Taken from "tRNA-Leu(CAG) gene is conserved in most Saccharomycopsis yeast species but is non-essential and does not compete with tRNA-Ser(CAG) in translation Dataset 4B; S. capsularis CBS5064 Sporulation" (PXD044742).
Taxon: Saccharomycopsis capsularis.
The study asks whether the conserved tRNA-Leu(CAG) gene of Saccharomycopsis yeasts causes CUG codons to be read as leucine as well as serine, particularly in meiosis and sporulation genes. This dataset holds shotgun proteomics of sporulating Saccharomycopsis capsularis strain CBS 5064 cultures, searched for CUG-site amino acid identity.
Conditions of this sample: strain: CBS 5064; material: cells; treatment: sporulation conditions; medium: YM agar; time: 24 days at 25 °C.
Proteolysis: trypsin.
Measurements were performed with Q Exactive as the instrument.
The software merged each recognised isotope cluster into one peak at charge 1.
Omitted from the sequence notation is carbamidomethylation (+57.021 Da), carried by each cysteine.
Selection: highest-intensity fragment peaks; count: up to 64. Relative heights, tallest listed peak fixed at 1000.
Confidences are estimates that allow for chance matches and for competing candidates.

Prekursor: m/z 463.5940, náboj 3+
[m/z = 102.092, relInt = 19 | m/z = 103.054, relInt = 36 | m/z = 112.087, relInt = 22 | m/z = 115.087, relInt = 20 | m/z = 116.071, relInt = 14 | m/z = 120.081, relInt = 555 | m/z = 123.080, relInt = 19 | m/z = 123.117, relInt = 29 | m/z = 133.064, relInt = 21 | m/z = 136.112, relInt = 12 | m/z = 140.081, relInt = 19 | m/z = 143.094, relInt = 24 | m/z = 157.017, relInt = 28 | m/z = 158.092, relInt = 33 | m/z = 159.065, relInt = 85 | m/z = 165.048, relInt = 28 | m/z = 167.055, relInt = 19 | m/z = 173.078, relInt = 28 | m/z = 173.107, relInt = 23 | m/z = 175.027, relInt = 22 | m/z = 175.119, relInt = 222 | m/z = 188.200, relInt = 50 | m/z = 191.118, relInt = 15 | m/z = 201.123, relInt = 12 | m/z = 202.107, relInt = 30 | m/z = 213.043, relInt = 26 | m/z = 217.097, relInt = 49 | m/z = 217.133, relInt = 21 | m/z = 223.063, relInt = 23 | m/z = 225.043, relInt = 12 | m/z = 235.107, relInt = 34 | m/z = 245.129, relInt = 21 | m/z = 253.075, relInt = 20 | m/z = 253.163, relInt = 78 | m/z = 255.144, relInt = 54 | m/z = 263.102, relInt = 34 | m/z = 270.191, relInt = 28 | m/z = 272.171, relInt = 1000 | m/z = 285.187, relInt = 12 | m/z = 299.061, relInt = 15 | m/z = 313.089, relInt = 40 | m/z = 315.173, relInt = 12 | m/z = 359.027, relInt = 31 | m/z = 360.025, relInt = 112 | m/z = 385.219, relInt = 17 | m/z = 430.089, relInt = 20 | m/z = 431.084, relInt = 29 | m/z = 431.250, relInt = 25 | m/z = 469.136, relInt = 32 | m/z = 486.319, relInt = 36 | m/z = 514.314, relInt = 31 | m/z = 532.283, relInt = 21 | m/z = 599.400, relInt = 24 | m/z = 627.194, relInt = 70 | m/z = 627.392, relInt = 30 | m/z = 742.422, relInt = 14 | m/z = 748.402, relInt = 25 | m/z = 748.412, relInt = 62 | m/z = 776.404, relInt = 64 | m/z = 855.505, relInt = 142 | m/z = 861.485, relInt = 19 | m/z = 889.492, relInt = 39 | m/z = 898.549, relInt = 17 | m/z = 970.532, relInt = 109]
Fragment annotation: y1 +R 175.119; y2 +P 272.171; b2 +FD 263.102; b4 +LR 532.283; b5++ +P 315.173; b6 +F 776.404; b7 +L 889.492; y1-NH3 158.092; y2-NH3 255.144; y6-H2O 742.422; a2 235.107; a6 748.412; internal PF-CO 217.133; internal PF 245.129; internal LR 270.191; internal DLR 385.219; internal LRPF 514.314; immonium R-NH3 112.087; immonium F 120.081
Ranked matches:
1. FDLRPFLIDPR, very high
Chemical formula: C66H101N17O16
Calculated monoisotopic mass: 1387.7612 Da
Precursor mass error: -0.8 ppm
Backbone bonds with an ion: 7 of 10
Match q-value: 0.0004
From protein: Glutamine-dependent NAD(+) synthetase (DASC09_002430, A0AAV5QDU1)
Location: 675-685
Residues the ladder does not order: F1-D2, L3-R4, I8-D9